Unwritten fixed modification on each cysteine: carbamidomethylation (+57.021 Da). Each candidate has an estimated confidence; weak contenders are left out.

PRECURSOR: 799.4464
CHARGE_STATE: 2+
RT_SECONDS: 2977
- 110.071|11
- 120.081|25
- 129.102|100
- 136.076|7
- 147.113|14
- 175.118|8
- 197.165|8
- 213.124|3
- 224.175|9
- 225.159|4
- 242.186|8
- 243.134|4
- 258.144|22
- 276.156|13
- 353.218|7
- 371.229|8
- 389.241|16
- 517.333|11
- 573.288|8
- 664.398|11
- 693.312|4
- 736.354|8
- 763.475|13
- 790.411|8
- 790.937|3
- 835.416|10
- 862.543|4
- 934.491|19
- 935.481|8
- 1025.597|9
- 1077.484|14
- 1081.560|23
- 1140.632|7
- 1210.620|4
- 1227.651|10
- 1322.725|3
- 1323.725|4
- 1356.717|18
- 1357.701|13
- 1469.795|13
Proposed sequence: KLESDYVVFKIEK (prob. 99%)
Modifications: none | Formula: C75H120N16O22 | Monoisotopic mass: 1596.8763 Da | Error: +1.2 ppm | Share of listed intensity explained: 84% | Bonds covered: 12 of 12 | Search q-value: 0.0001 | Source protein: ADF-H domain-containing protein (DPMN_093834, A0A9D4R1D6) | Residues: 23-35 | Species: Dreissena polymorpha | Measured neutral mass: 1596.878 Da | Residues the ladder does not order: none
Fragment matches: 120.081 (imm. F), 129.102 (y1-H2O), 136.076 (imm. Y), 147.113 (y1), 224.175 (b2-H2O), 225.159 (b2-NH3), 242.186 (b2), 243.134 (LE internal), 258.144 (y2-H2O), 276.156 (y2), 353.218 (b3-H2O), 371.229 (b3), 389.241 (y3), 517.333 (y4), 573.288 (b5), 664.398 (y5), 736.354 (b6), 763.475 (y6), 790.937 (parent-NH3²⁺), 835.416 (b7), 862.543 (y7), 934.491 (b8), 1025.597 (y8), 1081.560 (b9), 1140.632 (y9), 1210.620 (y10-NH3), 1227.651 (y10), 1322.725 (b11), 1323.725 (b11 13C), 1356.717 (y11), 1469.795 (y12)

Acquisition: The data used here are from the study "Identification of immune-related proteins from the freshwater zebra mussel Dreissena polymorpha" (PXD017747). The specimen is from Dreissena polymorpha. Protease used: trypsin. Instrument | Q Exactive HF.